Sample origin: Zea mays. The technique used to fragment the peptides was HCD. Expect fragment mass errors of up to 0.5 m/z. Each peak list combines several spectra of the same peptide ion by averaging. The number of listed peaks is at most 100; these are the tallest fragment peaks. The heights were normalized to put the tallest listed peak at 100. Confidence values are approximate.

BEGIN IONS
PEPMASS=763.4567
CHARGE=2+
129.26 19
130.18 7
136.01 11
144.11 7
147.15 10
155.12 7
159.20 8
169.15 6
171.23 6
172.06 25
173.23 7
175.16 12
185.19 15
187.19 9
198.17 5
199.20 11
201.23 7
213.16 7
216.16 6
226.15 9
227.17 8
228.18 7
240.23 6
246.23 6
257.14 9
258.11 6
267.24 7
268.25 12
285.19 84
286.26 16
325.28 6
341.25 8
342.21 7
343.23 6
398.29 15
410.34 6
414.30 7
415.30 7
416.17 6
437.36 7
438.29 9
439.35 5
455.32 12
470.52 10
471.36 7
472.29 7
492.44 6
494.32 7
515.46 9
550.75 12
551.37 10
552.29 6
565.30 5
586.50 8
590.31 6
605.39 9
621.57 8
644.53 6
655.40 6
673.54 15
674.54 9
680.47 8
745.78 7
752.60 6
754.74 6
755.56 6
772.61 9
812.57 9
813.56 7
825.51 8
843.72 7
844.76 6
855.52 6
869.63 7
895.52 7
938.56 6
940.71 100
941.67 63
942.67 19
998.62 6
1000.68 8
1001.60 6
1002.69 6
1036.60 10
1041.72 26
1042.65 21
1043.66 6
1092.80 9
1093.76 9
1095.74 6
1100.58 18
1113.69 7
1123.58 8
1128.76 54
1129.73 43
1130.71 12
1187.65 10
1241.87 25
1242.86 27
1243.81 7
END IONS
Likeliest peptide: NGLLSTPAVSAVIRK
Probability: 99%
Calculated mass: 1524.8988 Da
Explained intensity: 50%
Cleavages seen: 11 of 14
Order not shown by the fragments: N1-G2, V12-R14
Fragment matches:
ion	m/z
y1-H2O	129.26
a2	144.11
y1	147.15
b2-NH3	155.12
b2	172.06
a3	257.14
b3-H2O	267.24
b3-NH3	268.25
b3	285.19
b4	398.29
y4	515.46
y5	586.50
y12(2+)	621.57
y6	673.54
y6 isotope	674.54
y7	772.61
y8	843.72
y9	940.71
y9 isotope	941.67
y10	1041.72
y10 isotope	1042.65
b12-NH3	1093.76
y11	1128.76
y11 isotope	1129.73
y12	1241.87